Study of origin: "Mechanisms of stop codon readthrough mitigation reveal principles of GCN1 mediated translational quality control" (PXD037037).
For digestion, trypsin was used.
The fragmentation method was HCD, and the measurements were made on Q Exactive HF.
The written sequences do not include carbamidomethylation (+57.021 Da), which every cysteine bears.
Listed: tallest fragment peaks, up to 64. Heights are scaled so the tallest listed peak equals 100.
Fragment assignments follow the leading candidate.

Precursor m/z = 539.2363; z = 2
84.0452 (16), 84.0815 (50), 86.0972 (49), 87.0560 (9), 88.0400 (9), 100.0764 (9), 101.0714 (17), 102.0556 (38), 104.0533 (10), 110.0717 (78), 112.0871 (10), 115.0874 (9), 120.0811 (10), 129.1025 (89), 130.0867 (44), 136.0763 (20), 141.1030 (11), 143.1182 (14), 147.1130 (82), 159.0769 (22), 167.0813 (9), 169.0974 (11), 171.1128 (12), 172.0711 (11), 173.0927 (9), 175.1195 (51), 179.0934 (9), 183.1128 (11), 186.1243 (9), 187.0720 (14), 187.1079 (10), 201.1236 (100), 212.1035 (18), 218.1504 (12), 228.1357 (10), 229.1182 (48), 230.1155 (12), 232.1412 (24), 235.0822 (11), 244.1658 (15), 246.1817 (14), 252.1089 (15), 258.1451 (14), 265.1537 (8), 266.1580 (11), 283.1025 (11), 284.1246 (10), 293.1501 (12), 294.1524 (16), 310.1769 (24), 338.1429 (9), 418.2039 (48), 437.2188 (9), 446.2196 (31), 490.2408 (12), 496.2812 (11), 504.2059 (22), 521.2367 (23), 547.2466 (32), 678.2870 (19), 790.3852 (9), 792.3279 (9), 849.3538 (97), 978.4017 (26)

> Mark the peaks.
ion	m/z
imm. E-H2O	84.0452
imm. N	87.0560
imm. E	102.0556
imm. M	104.0533
imm. R-NH3	112.0871
y1	175.1195
a2	201.1236
b2	229.1182
y2	232.1412
a3	258.1451
y4	418.2039
y5	547.2466
y6	678.2870
y7	792.3279
y8	849.3538
y9	978.4017

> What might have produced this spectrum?
VEGNMEGEGR (99%)

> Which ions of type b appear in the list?
b2.

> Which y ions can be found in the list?
y1, y2, y4, y5, y6, y7, y8 and y9.

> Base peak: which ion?
The ion a2 gives the peak at m/z 201.1236; it corresponds to the first 2 residues (VE), charge 1+, minus CO.

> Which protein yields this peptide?
Peroxiredoxin-like 2A (CELE_R53.5, Q22020, Caenorhabditis elegans), residues 167 to 176.